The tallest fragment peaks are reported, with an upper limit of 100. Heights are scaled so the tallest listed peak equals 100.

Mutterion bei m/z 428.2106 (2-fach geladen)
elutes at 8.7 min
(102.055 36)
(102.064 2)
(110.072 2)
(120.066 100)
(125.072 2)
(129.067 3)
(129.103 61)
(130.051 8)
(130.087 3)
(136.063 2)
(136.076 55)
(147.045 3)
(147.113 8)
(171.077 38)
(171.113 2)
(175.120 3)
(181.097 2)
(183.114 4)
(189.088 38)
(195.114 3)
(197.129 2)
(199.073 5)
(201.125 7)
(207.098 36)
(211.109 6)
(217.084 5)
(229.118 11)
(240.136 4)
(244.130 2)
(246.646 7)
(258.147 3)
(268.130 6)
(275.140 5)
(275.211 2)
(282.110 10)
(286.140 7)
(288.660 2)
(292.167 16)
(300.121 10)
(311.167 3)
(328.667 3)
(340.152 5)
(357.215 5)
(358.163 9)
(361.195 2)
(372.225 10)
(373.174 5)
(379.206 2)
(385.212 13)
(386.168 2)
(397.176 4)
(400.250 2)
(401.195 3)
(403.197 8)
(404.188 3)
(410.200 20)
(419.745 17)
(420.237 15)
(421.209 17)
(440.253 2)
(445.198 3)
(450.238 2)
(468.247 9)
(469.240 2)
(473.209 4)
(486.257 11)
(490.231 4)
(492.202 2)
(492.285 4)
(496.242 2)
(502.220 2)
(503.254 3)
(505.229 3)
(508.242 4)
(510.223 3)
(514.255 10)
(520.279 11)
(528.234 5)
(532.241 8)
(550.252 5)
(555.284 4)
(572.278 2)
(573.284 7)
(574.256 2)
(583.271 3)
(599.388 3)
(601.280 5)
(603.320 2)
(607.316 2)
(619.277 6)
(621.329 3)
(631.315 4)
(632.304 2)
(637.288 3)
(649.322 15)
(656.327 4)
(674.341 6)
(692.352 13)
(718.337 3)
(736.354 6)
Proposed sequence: YKEVEST - 99%
Formula: C37H58N8O15; Monoisotopic mass: 854.4022 Da; Precursor mass error: +5.2 ppm; Explained intensity: 53%; Bond coverage: 6 of 6; Observed mass: 854.407 Da; Residues whose order the peaks leave open: none
Peak labels:
102.055  y(1)-H2O
120.066  y(1)
136.076  imm Y
189.088  y(2)-H2O
199.073  int. ES-H2O
201.125  int. EV-CO
207.098  y(2)
211.109  int. EV-H2O
217.084  int. ES
229.118  int. EV
240.136  int. KE-H2O
258.147  int. KE
275.140  b(2)-NH3
292.167  b(2)
340.152  int. EVE-H2O
357.215  int. KEV
358.163  int. EVE
403.197  b(3)-H2O
421.209  b(3)
445.198  int. EVES
486.257  int. KEVE
492.285  a(4)
503.254  b(4)-NH3
520.279  b(4)
621.329  a(5)
631.315  b(5)-H2O
649.322  b(5)
674.341  y(6)-H2O
692.352  y(6)
718.337  b(6)-H2O
736.354  b(6)

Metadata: Taxon: Desulfofundulus sp. TPOSR. Experimental condition: strain: TPOSR (DSM 110707); genome: GCF_011393055.1; material: cells; treatment: lactate (20 mM) as electron donor; time: mid-exponential phase. enzyme=trypsin. Measured on Orbitrap Exploris 480 (HCD).